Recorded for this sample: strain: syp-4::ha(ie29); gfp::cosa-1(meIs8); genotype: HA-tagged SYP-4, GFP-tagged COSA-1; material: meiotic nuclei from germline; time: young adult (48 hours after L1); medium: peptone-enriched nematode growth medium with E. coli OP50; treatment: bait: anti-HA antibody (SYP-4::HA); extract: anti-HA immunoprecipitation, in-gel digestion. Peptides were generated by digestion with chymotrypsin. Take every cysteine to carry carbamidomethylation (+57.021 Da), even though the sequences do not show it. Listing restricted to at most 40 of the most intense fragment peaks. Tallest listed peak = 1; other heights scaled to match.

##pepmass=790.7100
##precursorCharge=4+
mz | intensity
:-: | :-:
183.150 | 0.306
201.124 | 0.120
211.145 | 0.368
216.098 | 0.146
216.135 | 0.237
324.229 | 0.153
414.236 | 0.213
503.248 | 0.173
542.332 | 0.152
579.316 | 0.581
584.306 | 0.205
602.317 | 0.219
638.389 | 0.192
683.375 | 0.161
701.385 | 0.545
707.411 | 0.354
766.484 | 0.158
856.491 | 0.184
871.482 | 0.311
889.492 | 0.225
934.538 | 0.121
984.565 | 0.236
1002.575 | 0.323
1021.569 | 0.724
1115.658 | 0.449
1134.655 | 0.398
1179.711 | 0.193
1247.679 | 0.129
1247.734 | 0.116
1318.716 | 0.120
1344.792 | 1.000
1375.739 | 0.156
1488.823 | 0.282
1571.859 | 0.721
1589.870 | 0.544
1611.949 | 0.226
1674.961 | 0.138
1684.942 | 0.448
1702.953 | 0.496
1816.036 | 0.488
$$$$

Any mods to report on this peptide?
Modifications to report: none.

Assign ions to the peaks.
183.150 int IP-CO | 201.124 int TV | 211.145 int IP | 216.098 int SQ | 216.135 int SK | 324.229 int IIP | 414.236 int KPST | 503.248 b5 | 579.316 y5 | 584.306 b6-H2O | 602.317 b6 | 638.389 y18+++ | 683.375 b7-H2O | 701.385 b7 | 707.411 y6 | 934.538 y8 | 1021.569 y9 | 1134.655 y10 | 1247.679 b13 | 1247.734 y11 | 1318.716 b14 | 1344.792 y12 | 1375.739 b15 | 1488.823 b16 | 1571.859 b17-H2O | 1589.870 b17 | 1674.961 a18 | 1684.942 b18-H2O | 1702.953 b18 | 1816.036 b19

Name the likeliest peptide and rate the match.
DASKTVVPVVGGHAGITIIPLLSQVKPSTKF 99%

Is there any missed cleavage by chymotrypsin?
2, on the C-terminal side of L21 and L22.

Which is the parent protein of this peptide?
Malate dehydrogenase, mitochondrial (mdh-2, O02640), residues 192 to 222.